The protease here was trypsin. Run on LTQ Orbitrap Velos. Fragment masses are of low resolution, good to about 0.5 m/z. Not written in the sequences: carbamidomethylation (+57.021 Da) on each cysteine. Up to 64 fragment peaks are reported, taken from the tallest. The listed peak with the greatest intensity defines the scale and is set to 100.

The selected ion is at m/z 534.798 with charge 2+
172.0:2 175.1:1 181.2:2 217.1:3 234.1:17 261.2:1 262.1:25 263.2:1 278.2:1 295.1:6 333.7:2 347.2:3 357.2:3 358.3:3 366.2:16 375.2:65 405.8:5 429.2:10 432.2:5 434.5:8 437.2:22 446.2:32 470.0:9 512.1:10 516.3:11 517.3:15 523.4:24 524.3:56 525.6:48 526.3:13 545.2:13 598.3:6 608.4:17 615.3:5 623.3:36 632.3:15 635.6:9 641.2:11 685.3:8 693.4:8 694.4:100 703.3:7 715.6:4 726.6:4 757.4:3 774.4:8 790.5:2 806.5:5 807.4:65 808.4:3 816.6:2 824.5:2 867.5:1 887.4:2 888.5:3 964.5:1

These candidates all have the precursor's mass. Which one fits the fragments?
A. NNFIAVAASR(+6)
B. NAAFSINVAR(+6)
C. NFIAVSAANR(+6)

Answer: C (NFIAVSAANR(+6)). Ion matches (b and y): 4 for A, 3 for B and 17 for C.

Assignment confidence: 99%
Assignments: 694.4 = y7 | 375.2 = b3 | 807.4 = y8 | 524.3 = y5 | 525.6 = precursor-18^2+ | 623.3 = y6 | 446.2 = b4 | 262.1 = b2 | 437.2 = y4 | 234.1 = a2 | 366.2 = y3 | 517.3 = a5 | 632.3 = b6 | 545.2 = b5 | 429.2 = b4-17 | 774.4 = b8 | 685.3 = b7-18 | 703.3 = b7 | 295.1 = y2 | 615.3 = b6-17 | 888.5 = b9 | 347.2 = a3 | 757.4 = b8-17 | 808.4 = y8 M+1 | 358.3 = b3-17 | 357.2 = b3-18 | 181.2 = y1 | 790.5 = y8-17 | 278.2 = y2-17